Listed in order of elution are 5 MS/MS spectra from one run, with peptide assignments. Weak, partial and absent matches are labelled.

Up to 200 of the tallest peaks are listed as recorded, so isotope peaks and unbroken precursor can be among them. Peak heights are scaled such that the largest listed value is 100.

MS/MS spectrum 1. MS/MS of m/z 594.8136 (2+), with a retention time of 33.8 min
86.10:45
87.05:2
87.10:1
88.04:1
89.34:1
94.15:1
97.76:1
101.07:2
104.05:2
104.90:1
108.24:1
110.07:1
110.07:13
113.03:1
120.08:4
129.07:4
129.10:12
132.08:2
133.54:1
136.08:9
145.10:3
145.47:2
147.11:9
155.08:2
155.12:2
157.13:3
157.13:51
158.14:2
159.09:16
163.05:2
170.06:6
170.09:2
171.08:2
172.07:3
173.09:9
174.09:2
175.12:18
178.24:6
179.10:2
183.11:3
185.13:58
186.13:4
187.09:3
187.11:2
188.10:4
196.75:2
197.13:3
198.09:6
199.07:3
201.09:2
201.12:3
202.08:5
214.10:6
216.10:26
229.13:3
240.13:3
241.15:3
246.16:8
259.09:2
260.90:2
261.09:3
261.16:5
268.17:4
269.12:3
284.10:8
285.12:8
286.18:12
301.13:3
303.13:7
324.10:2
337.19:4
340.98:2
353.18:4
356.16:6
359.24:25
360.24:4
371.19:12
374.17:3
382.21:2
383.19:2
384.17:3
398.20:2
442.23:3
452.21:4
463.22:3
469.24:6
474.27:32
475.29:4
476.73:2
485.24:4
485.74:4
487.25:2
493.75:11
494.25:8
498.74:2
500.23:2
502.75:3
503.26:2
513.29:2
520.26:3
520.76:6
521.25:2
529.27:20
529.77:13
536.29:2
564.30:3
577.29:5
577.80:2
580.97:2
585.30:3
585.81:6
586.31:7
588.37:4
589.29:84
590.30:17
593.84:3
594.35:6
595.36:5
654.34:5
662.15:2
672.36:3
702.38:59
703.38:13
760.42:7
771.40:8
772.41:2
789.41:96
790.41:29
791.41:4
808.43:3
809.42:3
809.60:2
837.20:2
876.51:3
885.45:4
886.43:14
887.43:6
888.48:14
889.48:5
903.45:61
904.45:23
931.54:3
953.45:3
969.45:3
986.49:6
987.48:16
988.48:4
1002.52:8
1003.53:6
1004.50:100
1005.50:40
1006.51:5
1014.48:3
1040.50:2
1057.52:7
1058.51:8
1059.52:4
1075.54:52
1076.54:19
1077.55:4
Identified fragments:
- imm L/I, 86.10
- imm N, 87.05
- imm L/I iso1, 87.10
- imm D, 88.04
- internal AT-CO, 145.10
- internal AT-H2O, 155.08
- a2, 157.13
- a2 iso1, 158.14
- internal AT, 173.09
- internal NS-CO, 174.09
- y1, 175.12
- internal SI-H2O, 183.11
- b2, 185.13
- b2 iso1, 186.13
- internal TN-CO, 188.10
- internal TN-H2O, 198.09
- internal SI, 201.12
- internal NS, 202.08
- internal TN, 216.10
- y2-NH3, 229.13
- y2, 246.16
- b3-H2O, 268.17
- internal TNS-H2O, 285.12
- b3, 286.18
- internal TNS, 303.13
- y3, 359.24
- y3 iso1, 360.24
- internal ATNS, 374.17
- b4-H2O, 382.21
- b4-NH3, 383.19
- b5-H2O, 469.24
- y4, 474.27
- b5, 487.25
- y9-H2O++, 493.75
- y9-H2O++ iso1, 494.25
- y9++, 502.75
- y9++ iso1, 503.26
- y10-H2O++, 529.27
- y10-H2O++ iso1, 529.77
- prec-H2O++, 585.81
- prec-NH3++, 586.31
- y5, 589.29
- y5 iso1, 590.30
- y6, 702.38
- y6 iso1, 703.38
- y7-H2O, 771.40
- y7-H2O iso1, 772.41
- y7, 789.41
- y7 iso1, 790.41
- y7 iso2, 791.41
- y8-H2O, 885.45
- y8-NH3, 886.43
- y8-NH3 iso1, 887.43
- y8, 903.45
- y8 iso1, 904.45
- y9-H2O, 986.49
- y9-NH3, 987.48
- y9-NH3 iso1, 988.48
- y9, 1004.50
- y9 iso1, 1005.50
- y9 iso2, 1006.51
- y10-H2O, 1057.52
- y10-NH3, 1058.51
- y10-NH3 iso1, 1059.52
- y10, 1075.54
- y10 iso1, 1076.54
- y10 iso2, 1077.55
Top hit: IATNSIDDLAR
Posterior probability: 0.99
PTMs: none; Monoisotopic mass: 1187.6146 Da; Cleavages seen: 10 of 10; Observed mass: 1187.613 Da; Peptide ends: one end was not made by the enzyme; Order taken from the database: none

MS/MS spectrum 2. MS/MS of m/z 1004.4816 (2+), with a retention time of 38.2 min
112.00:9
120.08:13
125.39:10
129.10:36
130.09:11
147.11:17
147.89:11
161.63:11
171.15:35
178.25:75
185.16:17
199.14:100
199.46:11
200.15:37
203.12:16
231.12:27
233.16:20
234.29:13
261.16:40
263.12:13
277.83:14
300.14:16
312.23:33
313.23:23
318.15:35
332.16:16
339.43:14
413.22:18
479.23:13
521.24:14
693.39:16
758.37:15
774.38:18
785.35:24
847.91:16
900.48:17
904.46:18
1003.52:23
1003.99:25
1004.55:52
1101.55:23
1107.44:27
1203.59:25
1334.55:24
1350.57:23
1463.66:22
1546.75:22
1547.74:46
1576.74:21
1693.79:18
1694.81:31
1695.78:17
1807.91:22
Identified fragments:
- y1-H2O, 129.10
- y1-NH3, 130.09
- y1, 147.11
- a2, 203.12
- b2, 231.12
- y2, 261.16
- b3-H2O, 300.14
- b3, 318.15
- internal MSI, 332.16
- b4-H2O, 413.22
- prec++, 1003.99
- y9, 1107.44
- y11, 1350.57
- y12, 1463.66
- y13, 1576.74
Top hit: VMSILLDKGYTYC[+57.0215]SDNK as its M+1 isotope
Posterior probability: 0.99
PTMs: carbamidomethylation on C13; Monoisotopic mass: 2005.9489 Da; Cleavages seen: 8 of 16; Observed mass: 2006.949 Da (M+1 peak); Order taken from the database: V1-M2, D7-K8, G9-D15

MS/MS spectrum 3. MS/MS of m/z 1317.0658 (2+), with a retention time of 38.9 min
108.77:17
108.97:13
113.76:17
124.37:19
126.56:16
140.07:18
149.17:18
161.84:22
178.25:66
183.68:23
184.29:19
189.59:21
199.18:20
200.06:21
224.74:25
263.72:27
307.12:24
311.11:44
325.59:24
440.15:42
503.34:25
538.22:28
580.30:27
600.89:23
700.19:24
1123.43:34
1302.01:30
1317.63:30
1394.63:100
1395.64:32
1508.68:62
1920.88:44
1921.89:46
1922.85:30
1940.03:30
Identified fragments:
- b2, 311.11
- b3, 440.15
- y5, 580.30
- y12, 1394.63
- y12 iso1, 1395.64
- y13, 1508.68
- y17, 1920.88
- y17 iso1, 1921.89
Top hit: M[+15.9949]YEC[+57.0215]LPTDVNPAC[+57.0215]TNE[+14.0157]QGYNVK
Posterior probability: 0.35
Other candidates: something else, probability 0.65
Observed mass: 2632.117 Da

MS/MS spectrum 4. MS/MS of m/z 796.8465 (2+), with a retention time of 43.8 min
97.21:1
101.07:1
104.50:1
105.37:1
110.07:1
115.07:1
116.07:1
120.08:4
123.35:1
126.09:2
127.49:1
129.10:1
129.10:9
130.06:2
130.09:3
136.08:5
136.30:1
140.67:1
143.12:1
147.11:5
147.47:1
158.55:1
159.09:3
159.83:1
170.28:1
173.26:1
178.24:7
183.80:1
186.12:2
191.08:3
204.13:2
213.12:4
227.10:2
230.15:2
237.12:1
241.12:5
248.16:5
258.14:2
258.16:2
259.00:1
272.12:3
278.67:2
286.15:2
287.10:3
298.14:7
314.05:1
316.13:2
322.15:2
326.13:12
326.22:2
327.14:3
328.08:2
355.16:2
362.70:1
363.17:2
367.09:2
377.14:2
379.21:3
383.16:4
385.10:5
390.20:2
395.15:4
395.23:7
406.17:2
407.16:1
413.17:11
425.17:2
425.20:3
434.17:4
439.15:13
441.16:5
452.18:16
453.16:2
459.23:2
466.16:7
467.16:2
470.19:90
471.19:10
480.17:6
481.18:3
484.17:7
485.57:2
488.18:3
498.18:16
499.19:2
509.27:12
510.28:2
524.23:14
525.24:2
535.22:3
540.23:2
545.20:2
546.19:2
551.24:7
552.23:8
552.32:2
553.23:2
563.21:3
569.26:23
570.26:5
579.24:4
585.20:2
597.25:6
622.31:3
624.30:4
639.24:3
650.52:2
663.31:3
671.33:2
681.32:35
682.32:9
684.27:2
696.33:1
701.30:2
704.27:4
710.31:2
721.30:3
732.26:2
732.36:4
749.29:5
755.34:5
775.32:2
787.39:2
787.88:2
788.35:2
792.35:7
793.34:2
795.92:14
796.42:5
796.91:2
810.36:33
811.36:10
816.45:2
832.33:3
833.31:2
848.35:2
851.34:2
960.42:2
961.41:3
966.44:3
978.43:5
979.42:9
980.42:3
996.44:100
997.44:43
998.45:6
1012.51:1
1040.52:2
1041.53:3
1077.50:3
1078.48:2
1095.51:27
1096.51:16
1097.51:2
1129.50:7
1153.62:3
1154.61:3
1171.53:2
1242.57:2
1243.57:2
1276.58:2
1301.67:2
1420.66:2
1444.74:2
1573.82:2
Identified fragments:
- imm F, 120.08
- y1-H2O, 129.10
- y1-NH3, 130.09
- y1, 147.11
- imm W, 159.09
- y2-H2O, 230.15
- y2, 248.16
- internal VW-CO, 258.16
- internal VW, 286.15
- internal GDN, 287.10
- internal WE, 316.13
- internal N[-17.0265]DL, 326.13
- internal N[-17.0265]DL iso1, 327.14
- internal DN[-17.0265]D, 328.08
- internal NFT, 363.17
- b4-H2O, 367.09
- internal DNF, 377.14
- b4, 385.10
- y3, 395.23
- internal N[-17.0265]DLV, 425.20
- internal GDNF, 434.17
- internal DN[-17.0265]DL, 441.16
- a5, 470.19
- a5 iso1, 471.19
- b5-H2O, 480.17
- b5-H2O iso1, 481.18
- internal WEGD, 488.18
- b5, 498.18
- b5 iso1, 499.19
- y4, 509.27
- y4 iso1, 510.28
- a6, 569.26
- a6 iso1, 570.26
- b6-H2O, 579.24
- b6, 597.25
- y5, 624.30
- y6-H2O, 663.31
- y6, 681.32
- y6 iso1, 682.32
- y7-H2O, 792.35
- y7, 810.36
- y7 iso1, 811.36
- y8-H2O, 978.43
- y8-NH3, 979.42
- y8-NH3 iso1, 980.42
- y8, 996.44
- y8 iso1, 997.44
- y8 iso2, 998.45
- y9-H2O, 1077.50
- y9-NH3, 1078.48
- y9, 1095.51
- y9 iso1, 1096.51
- y9 iso2, 1097.51
Top hit: GDN[-17.0265]DLVWEGDNFTK
Posterior probability: 0.50
Other candidates: something else, probability 0.50
Observed mass: 1591.678 Da

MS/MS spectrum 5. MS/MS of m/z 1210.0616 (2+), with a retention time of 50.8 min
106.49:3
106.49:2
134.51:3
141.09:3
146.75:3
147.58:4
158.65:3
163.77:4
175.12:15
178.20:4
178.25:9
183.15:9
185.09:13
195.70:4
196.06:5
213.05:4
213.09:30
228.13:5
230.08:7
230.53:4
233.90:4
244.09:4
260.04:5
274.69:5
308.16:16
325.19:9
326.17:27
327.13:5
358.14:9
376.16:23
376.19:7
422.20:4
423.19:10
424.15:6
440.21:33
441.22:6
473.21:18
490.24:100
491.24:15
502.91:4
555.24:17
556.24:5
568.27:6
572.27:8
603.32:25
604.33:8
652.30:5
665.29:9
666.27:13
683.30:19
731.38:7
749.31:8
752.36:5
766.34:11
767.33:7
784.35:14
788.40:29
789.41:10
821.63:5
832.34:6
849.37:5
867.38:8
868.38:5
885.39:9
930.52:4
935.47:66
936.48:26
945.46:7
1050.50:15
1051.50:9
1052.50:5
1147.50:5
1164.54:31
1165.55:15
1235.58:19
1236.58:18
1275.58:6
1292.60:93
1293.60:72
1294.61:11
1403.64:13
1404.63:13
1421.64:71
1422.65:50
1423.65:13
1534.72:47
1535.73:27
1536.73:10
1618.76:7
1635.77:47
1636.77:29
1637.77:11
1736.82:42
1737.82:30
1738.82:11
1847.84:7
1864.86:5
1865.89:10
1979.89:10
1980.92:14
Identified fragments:
- y1, 175.12
- a2, 185.09
- b2, 213.09
- internal IN, 228.13
- internal ND, 230.08
- internal DQ, 244.09
- b3-H2O, 308.16
- internal PIN, 325.19
- b3, 326.17
- internal NDQ, 358.14
- y2-NH3, 376.16
- b4-H2O, 422.20
- b4-NH3, 423.19
- b4, 440.21
- b4 iso1, 441.22
- y3-NH3, 473.21
- y3, 490.24
- y3 iso1, 491.24
- b5, 555.24
- b5 iso1, 556.24
- internal PINDQ, 568.27
- y4, 603.32
- y4 iso1, 604.33
- b6-H2O, 665.29
- b6-NH3, 666.27
- b6, 683.30
- y5, 731.38
- b7-H2O, 766.34
- b7-NH3, 767.33
- b7, 784.35
- y6, 788.40
- y6 iso1, 789.41
- b8-H2O, 867.38
- b8-H2O iso1, 868.38
- b8, 885.39
- y7, 935.47
- y7 iso1, 936.48
- y8, 1050.50
- y8 iso1, 1051.50
- y8 iso2, 1052.50
- y9, 1164.54
- y9 iso1, 1165.55
- y10, 1235.58
- y10 iso1, 1236.58
- y11-NH3, 1275.58
- y11, 1292.60
- y11 iso1, 1293.60
- y11 iso2, 1294.61
- y12-H2O, 1403.64
- y12-H2O iso1, 1404.63
- y12, 1421.64
- y12 iso1, 1422.65
- y12 iso2, 1423.65
- y13, 1534.72
- y13 iso1, 1535.73
- y13 iso2, 1536.73
- y14-NH3, 1618.76
- y14, 1635.77
- y14 iso1, 1636.77
- y14 iso2, 1637.77
- y15, 1736.82
- y15 iso1, 1737.82
- y15 iso2, 1738.82
- y16-NH3, 1847.84
- y17, 1979.89
Top hit: DPINDQTTLEGANDFGQLPW[+31.9898]R
Posterior probability: 0.90
PTMs: dioxidation on W20; Monoisotopic mass: 2418.1088 Da; Cleavages seen: 18 of 20; Observed mass: 2418.109 Da; Order taken from the database: D1-P2, P19-W20

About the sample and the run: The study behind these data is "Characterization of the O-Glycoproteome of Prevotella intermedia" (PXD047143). Sampled organism(s): Prevotella intermedia ATCC 25611 = DSM 20706. Recorded for this sample: strain: ATCC 25611. Digestion: trypsin. Spectra from Orbitrap Fusion Lumos.